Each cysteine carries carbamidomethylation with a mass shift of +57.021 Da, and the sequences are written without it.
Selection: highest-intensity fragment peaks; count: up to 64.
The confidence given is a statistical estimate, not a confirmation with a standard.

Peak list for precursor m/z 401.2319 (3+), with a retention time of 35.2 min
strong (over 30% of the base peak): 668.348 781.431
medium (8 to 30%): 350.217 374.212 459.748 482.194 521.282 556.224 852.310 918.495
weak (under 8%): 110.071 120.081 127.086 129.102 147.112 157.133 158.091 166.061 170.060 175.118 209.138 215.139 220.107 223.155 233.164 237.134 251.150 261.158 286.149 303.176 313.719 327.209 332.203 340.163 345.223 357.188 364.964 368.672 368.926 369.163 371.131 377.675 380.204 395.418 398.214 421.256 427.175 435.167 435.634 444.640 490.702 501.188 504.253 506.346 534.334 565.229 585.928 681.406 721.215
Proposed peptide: ALVHLFFAQR, probability 99%
Precursor error: -2.4 ppm | Matched intensity: 73% | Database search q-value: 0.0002 | From protein: 3-hydroxyacyl-CoA dehydrogenase (PPAR00522_LOCUS4198, A0A7S0UTE4) | Location: 278-287
Fragment ions: imm(H) 110.071, imm(F) 120.081, a2 157.133, y1-NH3 158.091, y1 175.118, internal VH-CO 209.138, internal HL-CO 223.155, internal LF-CO 233.164, internal VH 237.134, internal HL 251.150, internal LF 261.158, y2-NH3 286.149, y2 303.176, b6-H2O^2 332.203, internal LVH 350.217, y3-NH3 357.188, y3 374.212, internal HLF 398.214, b4 421.256, y7^2 459.748, y4-NH3 504.253, a5 506.346, y4 521.282, b5 534.334, y5 668.348, b6 681.406, y6 781.431, y7 918.495

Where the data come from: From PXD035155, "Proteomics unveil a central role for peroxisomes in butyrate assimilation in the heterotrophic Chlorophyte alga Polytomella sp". Biological source: Polytomella sp. SAG 198.80. Recorded for this sample: strain: SAG 198.80; material: cells; medium: HBP medium with butyrate (1 gC/L); time: exponential growth phase. The digestion used trypsin. Acquired on Q Exactive HF.